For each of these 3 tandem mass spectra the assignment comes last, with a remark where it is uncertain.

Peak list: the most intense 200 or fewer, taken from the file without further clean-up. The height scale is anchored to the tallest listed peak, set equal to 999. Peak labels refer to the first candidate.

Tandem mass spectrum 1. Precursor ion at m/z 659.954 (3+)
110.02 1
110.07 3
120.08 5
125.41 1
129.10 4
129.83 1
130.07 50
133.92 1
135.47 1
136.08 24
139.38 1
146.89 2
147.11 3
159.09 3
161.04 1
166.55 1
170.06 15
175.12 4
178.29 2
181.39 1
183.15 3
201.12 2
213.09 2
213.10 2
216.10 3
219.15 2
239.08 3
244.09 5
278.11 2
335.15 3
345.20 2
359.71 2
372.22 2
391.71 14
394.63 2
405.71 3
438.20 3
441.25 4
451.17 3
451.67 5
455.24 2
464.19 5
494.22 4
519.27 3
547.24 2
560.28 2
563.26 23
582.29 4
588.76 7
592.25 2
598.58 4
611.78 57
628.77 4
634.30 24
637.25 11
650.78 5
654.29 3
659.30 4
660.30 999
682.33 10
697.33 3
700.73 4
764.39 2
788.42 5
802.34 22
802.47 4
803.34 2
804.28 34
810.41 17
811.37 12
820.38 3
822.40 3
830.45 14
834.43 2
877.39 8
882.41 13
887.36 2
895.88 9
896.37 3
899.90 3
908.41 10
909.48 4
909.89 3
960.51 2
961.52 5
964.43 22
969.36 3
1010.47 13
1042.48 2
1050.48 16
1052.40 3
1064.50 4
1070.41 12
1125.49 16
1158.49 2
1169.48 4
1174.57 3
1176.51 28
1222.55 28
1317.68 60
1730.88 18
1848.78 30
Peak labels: Imm-H 110.07, Imm-W 159.09, y1 175.12, y2 335.15, b7++ 451.17, y3 464.19, y4 563.26, y5 634.30, b6 804.28, y6 820.38, y7 877.39, y8 964.43, b10 1158.49, y10 1174.57
Peptide call: HKQEDIPISGWAVEC[Carbamidomethyl]R + an iron(III) ion in place of three protons (+52.911 Da) (site open) [probable, 90%]
Source protein: Propionyl-CoA carboxylase alpha chain, mitochondrial (Pcca, Q91ZA3); Observed mass: 1976.840 Da

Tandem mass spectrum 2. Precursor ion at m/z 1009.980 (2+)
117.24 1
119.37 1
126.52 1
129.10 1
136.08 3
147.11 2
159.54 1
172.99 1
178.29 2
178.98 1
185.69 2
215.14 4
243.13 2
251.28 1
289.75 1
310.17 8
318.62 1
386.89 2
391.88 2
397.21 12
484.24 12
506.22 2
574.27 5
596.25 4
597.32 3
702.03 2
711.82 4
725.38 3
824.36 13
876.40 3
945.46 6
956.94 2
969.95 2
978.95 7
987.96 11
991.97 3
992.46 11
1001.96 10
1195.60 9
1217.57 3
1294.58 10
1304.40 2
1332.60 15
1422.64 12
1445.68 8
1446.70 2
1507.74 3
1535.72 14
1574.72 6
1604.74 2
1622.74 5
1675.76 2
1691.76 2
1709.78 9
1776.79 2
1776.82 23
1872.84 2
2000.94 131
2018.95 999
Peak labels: y1-H2O 129.10, Imm-Y 136.08, y1 147.11, a2 215.14, b2 243.13, y2 310.17, y3 397.21, y4 484.24, b5 574.27, y5 597.32, y6 725.38, y7 876.40, y16++ 945.46, y10 1217.57, b11 1294.58, y11 1332.60, b12 1422.64, y12 1445.68, b13 1535.72, y13 1574.72, b14-H2O 1604.74, b14 1622.74, y14 1675.76, b15-H2O 1691.76, b15 1709.78, y15 1776.82, b16 1872.84, p 2018.95
Peptide call: ELTTEIDNNIEQISSYK + a sodium ion in place of a proton (+21.982 Da) (site open) [uncertain, 40%] or none of these [uncertain, 60%]
Observed mass: 2017.945 Da

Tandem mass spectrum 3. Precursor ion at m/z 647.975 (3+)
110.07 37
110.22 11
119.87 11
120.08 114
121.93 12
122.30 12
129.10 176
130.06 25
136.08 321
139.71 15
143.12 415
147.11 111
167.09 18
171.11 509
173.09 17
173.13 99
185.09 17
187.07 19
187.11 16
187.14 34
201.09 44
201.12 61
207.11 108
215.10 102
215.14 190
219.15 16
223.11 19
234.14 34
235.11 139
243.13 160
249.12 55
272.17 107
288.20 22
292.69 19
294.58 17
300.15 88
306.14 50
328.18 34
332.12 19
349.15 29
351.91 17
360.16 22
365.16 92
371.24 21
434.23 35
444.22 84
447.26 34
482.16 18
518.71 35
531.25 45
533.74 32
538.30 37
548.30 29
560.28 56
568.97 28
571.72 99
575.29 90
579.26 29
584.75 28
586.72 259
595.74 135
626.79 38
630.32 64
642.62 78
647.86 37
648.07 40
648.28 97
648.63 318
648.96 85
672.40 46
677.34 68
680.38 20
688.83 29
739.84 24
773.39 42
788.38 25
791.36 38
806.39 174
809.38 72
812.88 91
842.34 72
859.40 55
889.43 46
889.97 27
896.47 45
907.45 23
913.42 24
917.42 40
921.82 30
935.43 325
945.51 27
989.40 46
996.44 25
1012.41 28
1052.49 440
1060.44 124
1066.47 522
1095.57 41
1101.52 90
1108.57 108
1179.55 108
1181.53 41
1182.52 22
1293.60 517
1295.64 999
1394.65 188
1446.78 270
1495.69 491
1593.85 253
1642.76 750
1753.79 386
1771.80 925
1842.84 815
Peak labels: Imm-F 120.08, y1-H2O 129.10, a2 143.12, y1 147.11, b2 171.11, AE-CO internal 173.09, AE internal 201.09, y2 234.14, FT internal 249.12, b3 300.15, y8++ 533.74, y4 548.30, y5 677.34, y11-H2O++ 688.83, y12-NH3++ 739.84, y6-H2O 788.38, y6 806.39, y13-H2O++ 812.88, y7-H2O 917.42, y7 935.43, y8 1066.47, y9 1179.55, y10 1293.60, y11 1394.65, y12 1495.69, y13 1642.76, y14-H2O 1753.79, y14 1771.80, y15 1842.84
Peptide call: VAEFTTNLMEEEE[Carbamidomethyl]KSK [uncertain, 40%] or VAEFTTNLMEEEEK[Carbamidomethyl]SK [outside chance, 30%] or none of these [outside chance, 30%]
Observed mass: 1940.903 Da

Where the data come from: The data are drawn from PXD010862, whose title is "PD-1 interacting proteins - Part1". The sample originates from Mus musculus. The study identifies proteins interacting with the coinhibitory receptor PD-1 in primary mouse CD4+ effector T cells by affinity purification of endogenously Twin-Strep-tagged PD-1 followed by mass spectrometry. Cells from PD-1-OST knock-in mice and from wild-type control mice were left unstimulated or treated with pervanadate for 2, 5 or 15 min, in three independent biological replicates. Proteins were digested with trypsin. Which instrument? Orbitrap Fusion Lumos. Note that fragments of known charge are reported as if singly charged.